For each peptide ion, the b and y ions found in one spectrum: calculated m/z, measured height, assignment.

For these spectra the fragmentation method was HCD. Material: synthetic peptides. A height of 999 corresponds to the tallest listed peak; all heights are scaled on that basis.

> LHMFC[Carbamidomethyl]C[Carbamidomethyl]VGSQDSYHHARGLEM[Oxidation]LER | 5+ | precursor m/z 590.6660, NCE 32
(175.119 | 295) = y(1)
(251.150 | 302) = b(2)
(345.149 | 159) = b(5)^2
(382.191 | 314) = b(3)
(455.567 | 50) = y(11)^3
(510.269 | 84) = y(8)^2
(529.259 | 289) = b(4)
(538.932 | 113) = y(13)^3
(545.787 | 140) = y(9)^2
(564.281 | 44) = y(4)
(577.274 | 144) = y(14)^3
(619.960 | 122) = y(15)^3
(648.971 | 250) = y(16)^3
(667.978 | 999) = y(17)^3
(682.846 | 229) = y(11)^2
(689.290 | 238) = b(5)
(701.001 | 154) = y(18)^3
(764.378 | 177) = y(12)^2
(806.408 | 63) = y(6)
(807.894 | 185) = y(13)^2
(849.320 | 253) = b(6)
(865.407 | 263) = y(14)^2
(929.437 | 96) = y(15)^2
(1001.463 | 74) = y(17)^2

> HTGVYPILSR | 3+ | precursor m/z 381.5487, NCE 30
(175.119 | 347) = y(1)
(239.114 | 228) = b(2)
(262.151 | 154) = y(2)
(293.190 | 214) = y(5)^2
(296.135 | 125) = b(3)
(375.235 | 999) = y(3)
(395.204 | 754) = b(4)
(488.319 | 459) = y(4)
(558.267 | 723) = b(5)
(585.372 | 638) = y(5)

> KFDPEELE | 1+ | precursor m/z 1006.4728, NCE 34
(148.060 | 169) = y(1)
(261.145 | 133) = y(2)
(276.171 | 67) = b(2)
(390.187 | 90) = y(3)
(391.198 | 802) = b(3)
(488.250 | 43) = b(4)
(519.230 | 35) = y(4)
(616.282 | 999) = y(5)
(617.293 | 232) = b(5)
(731.309 | 153) = y(6)
(746.336 | 398) = b(6)
(859.420 | 361) = b(7)

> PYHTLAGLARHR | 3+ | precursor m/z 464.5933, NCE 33
(175.119 | 379) = y(1)
(261.123 | 102) = b(2)
(312.178 | 81) = y(2)
(355.214 | 37) = y(6)^2
(390.733 | 75) = y(7)^2
(398.182 | 62) = b(3)
(447.275 | 231) = y(8)^2
(497.799 | 970) = y(9)^2
(566.328 | 999) = y(10)^2
(647.860 | 418) = y(11)^2
(709.422 | 31) = y(6)
(740.373 | 28) = b(7)
(780.459 | 24) = y(7)
(893.543 | 32) = y(8)
(994.590 | 43) = y(9)
(1080.595 | 19) = b(10)

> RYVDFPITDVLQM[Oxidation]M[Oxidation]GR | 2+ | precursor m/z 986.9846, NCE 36
(175.119 | 80) = y(1)
(232.140 | 76) = y(2)
(419.240 | 35) = b(3)
(534.267 | 999) = b(4)
(681.336 | 120) = b(5)
(1107.547 | 276) = b(9)
(1206.615 | 32) = b(10)
(1319.699 | 62) = b(11)
(1447.758 | 24) = b(12)

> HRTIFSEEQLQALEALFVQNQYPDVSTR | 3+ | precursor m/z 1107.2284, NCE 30
(175.119 | 126) = y(1)
(276.167 | 81) = y(2)
(294.167 | 67) = b(2)
(363.199 | 325) = y(3)
(462.267 | 501) = y(4)
(500.746 | 77) = b(8)^2
(508.299 | 52) = b(4)
(564.775 | 294) = b(9)^2
(577.294 | 47) = y(5)
(621.317 | 201) = b(10)^2
(655.367 | 115) = b(5)
(674.347 | 999) = y(6)
(685.347 | 607) = b(11)^2
(720.865 | 936) = b(12)^2
(742.399 | 32) = b(6)
(777.407 | 344) = b(13)^2
(837.410 | 436) = y(7)
(841.928 | 659) = b(14)^2
(871.442 | 100) = b(7)
(877.447 | 914) = b(15)^2
(933.989 | 320) = b(16)^2
(965.469 | 195) = y(8)
(1000.485 | 154) = b(8)
(1007.523 | 210) = b(17)^2
(1057.057 | 52) = b(18)^2
(1079.512 | 419) = y(9)
(1121.087 | 32) = b(19)^2
(1128.543 | 160) = b(9)
(1207.570 | 435) = y(10)
(1241.627 | 174) = b(10)
(1242.138 | 37) = b(21)^2
(1306.639 | 403) = y(11)
(1369.686 | 128) = b(11)
(1429.709 | 23) = b(24)^2
(1440.723 | 79) = b(12)
(1453.707 | 345) = y(12)
(1553.807 | 63) = b(13)
(1566.791 | 107) = y(13)
(1637.828 | 81) = y(14)
(1682.850 | 40) = b(14)
(1753.887 | 29) = b(15)
(1766.871 | 51) = y(15)
(1866.971 | 32) = b(16)

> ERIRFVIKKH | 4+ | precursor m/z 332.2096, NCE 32
(142.589 | 2) = y(2)^2
(143.579 | 2) = b(2)^2
(156.077 | 999) = y(1)
(206.637 | 11) = y(3)^2
(234.806 | 3) = b(5)^3
(263.179 | 11) = y(4)^2
(278.172 | 662) = b(4)^2
(284.172 | 142) = y(2)
(286.151 | 33) = b(2)
(309.868 | 7) = y(7)^3
(312.713 | 6) = y(5)^2
(347.562 | 9) = y(8)^3
(351.706 | 565) = b(5)^2
(386.247 | 8) = y(6)^2
(390.921 | 49) = b(9)^3
(399.235 | 10) = b(3)
(401.240 | 573) = b(6)^2
(412.267 | 135) = y(3)
(457.782 | 77) = b(7)^2
(521.830 | 82) = b(8)^2
(525.351 | 22) = y(4)
(555.336 | 14) = b(4)
(702.405 | 13) = b(5)
(801.473 | 20) = b(6)
(914.557 | 4) = b(7)

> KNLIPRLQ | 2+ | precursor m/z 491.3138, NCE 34
(147.076 | 90) = y(1)
(243.145 | 87) = b(2)
(257.161 | 5) = y(4)^2
(260.160 | 11) = y(2)
(356.229 | 88) = b(3)
(361.737 | 18) = b(6)^2
(416.262 | 28) = y(3)
(469.313 | 72) = b(4)
(513.314 | 999) = y(4)
(626.398 | 416) = y(5)
(722.467 | 25) = b(6)
(739.482 | 638) = y(6)
(853.525 | 984) = y(7)

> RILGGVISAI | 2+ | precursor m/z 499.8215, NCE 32
(132.102 | 330) = y(1)
(203.139 | 236) = y(2)
(249.163 | 10) = b(5)^2
(270.192 | 13) = b(2)
(290.171 | 68) = y(3)
(298.698 | 22) = b(6)^2
(355.240 | 19) = b(7)^2
(383.277 | 32) = b(3)
(398.756 | 96) = b(8)^2
(403.255 | 9) = y(4)
(434.274 | 4) = b(9)^2
(440.298 | 18) = b(4)
(497.319 | 221) = b(5)
(596.388 | 999) = b(6)
(709.472 | 356) = b(7)
(796.504 | 274) = b(8)
(867.541 | 235) = b(9)

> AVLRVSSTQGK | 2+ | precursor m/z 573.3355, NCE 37
(147.113 | 367) = y(1)
(171.113 | 258) = b(2)
(204.134 | 999) = y(2)
(270.187 | 18) = b(5)^2
(284.197 | 30) = b(3)
(313.703 | 20) = b(6)^2
(332.193 | 100) = y(3)
(407.743 | 10) = b(8)^2
(431.741 | 12) = y(8)^2
(433.241 | 68) = y(4)
(440.298 | 240) = b(4)
(488.283 | 48) = y(9)^2
(500.283 | 12) = b(10)^2
(520.273 | 58) = y(5)
(537.817 | 35) = y(10)^2
(539.366 | 86) = b(5)
(607.305 | 88) = y(6)
(626.398 | 208) = b(6)
(706.373 | 116) = y(7)
(713.430 | 266) = b(7)
(814.478 | 453) = b(8)
(862.474 | 37) = y(8)
(942.537 | 440) = b(9)
(975.558 | 139) = y(9)
(999.558 | 237) = b(10)